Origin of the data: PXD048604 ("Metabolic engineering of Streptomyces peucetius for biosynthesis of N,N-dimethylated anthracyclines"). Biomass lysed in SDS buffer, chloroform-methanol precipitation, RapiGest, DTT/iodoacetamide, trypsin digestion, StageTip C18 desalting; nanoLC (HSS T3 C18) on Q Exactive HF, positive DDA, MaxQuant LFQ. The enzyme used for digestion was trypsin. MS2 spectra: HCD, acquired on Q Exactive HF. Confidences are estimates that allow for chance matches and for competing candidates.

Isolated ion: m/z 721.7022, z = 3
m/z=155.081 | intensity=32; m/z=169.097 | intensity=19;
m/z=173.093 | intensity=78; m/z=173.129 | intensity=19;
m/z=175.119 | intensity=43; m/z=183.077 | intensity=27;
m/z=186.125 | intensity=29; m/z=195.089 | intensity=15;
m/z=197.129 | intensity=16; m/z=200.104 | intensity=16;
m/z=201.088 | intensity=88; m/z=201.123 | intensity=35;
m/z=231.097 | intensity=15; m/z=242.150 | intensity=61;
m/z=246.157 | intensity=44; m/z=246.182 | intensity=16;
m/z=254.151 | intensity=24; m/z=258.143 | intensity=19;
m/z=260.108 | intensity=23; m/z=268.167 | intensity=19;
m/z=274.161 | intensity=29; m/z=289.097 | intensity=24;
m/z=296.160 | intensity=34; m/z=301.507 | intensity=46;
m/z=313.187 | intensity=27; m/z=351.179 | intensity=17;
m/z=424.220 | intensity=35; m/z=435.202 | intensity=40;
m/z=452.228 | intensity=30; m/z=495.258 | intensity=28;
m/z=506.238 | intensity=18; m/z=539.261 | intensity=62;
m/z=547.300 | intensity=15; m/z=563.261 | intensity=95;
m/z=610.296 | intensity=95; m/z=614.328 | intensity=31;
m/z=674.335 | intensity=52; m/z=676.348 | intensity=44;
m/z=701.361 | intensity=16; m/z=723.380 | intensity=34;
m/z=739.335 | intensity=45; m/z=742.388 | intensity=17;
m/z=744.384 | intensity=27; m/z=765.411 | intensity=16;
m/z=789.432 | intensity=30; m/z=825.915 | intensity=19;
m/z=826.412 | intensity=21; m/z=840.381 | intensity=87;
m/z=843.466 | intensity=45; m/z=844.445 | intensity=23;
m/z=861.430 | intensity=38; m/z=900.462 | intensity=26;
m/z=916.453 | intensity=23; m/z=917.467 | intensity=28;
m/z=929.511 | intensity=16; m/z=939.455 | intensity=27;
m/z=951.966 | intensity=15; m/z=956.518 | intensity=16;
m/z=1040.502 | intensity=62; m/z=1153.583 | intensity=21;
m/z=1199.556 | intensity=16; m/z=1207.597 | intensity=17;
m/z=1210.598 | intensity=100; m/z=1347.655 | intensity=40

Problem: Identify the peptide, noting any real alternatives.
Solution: EALQAFGVHGLTVTEASGYGR
Probability correct: 0.99
Lower-ranked matches: nothing close

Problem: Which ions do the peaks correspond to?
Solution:
mz,ion
173.093,a2
173.129,internal TV-CO
175.119,y1
183.077,b2-H2O
195.089,internal HG
200.104,internal QA
201.088,b2
201.123,internal TV
231.097,internal TE
242.150,internal LQ
296.160,b3-H2O
313.187,internal ALQ
351.179,internal GVHG
424.220,b4-H2O
435.202,y4-NH3
452.228,y4
495.258,b5-H2O
539.261,y5
610.296,y6
674.335,y13++
739.335,y7
825.915,y16++
826.412,y16++ 13C
840.381,y8
861.430,y17++
916.453,y18-H2O++
939.455,y9
1040.502,y10
1153.583,y11
1207.597,b12-NH3
1210.598,y12
1347.655,y13

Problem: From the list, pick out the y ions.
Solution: y1, y4, y5, y6, y7, y8, y9, y10, y11, y12, y13, y16 and y17.

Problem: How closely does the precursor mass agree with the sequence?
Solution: The error is +4.2 ppm relative to the theoretical m/z of 721.6992.